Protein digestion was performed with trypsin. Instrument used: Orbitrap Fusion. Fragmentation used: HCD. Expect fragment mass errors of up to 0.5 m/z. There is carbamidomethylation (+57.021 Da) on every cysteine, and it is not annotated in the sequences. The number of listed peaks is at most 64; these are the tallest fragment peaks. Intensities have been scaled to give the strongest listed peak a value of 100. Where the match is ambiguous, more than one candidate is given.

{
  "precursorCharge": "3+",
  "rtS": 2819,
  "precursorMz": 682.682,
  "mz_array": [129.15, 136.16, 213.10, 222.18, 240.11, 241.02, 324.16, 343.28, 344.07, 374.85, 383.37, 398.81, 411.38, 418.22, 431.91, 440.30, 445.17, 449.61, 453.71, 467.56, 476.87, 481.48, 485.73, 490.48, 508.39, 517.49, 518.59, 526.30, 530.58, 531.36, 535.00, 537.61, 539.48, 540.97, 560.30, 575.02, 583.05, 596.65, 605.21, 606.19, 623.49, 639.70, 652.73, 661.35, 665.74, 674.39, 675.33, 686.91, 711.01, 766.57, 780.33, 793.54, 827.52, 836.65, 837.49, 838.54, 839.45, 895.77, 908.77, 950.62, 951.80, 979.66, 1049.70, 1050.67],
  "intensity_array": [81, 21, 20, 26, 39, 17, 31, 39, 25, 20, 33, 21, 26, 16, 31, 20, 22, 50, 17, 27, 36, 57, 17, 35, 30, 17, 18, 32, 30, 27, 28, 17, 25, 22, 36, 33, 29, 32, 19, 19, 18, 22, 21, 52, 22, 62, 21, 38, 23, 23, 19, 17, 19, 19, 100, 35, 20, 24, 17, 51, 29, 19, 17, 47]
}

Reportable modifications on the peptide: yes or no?
None to report.

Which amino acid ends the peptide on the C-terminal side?
K, that is, lysine.

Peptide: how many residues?
17 amino acid residues.

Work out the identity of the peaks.
y5 560.30, y7 +YN 837.49, y9 +VI 1049.70, y10²⁺ +V 575.02, b13³⁺ 535.00, y1-H2O 129.15, y6 or b5 674.39, y12²⁺ or b11²⁺ 686.91, y8 or b16²⁺ 950.62, Imm-Y 136.16, y7 13C 838.54

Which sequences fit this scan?
EKTEWHSVVIYNDNLAK (99%)

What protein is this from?
Single-stranded DNA-binding protein (ssb, A0A2N9AS97), residues 50 to 66 (shared; other genes: 1).